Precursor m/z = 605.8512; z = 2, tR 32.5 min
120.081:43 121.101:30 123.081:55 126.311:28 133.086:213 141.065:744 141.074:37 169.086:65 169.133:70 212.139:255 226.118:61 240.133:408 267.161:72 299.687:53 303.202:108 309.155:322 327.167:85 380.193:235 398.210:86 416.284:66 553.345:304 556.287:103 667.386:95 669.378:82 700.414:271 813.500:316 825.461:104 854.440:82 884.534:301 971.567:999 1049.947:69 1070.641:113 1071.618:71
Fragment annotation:
mz,ion
303.202,y3
416.284,y4
553.345,y5
700.414,y6
813.500,y7
884.534,y8
971.567,y9
1070.641,y10
141.065,b1
240.133,b2
327.167,b3
398.210,b4
309.155,b3-H2O
380.193,b4-H2O
212.139,a2
120.081,F immonium
Candidate sequences:
- (carb)-PVSALFHIGVK (99%)
Mods: carbamylation on the N-terminus
Molecular formula: C57H91N15O14
Theoretical neutral mass: 1209.6870 Da
Bonds covered: 8 of 10
From protein: Inositol polyphosphate 5-phosphatase OCRL (OCRL, Q01968)
Organism: Homo sapiens
Observed mass: 1209.688 Da
Order not fixed by the main ion series: G9-K11

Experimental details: Sample: Homo sapiens. Experimental condition: run type: fraction series; strain: HEK293; material: cells; fraction: 21. Digested with trypsin. Fragmentation by HCD.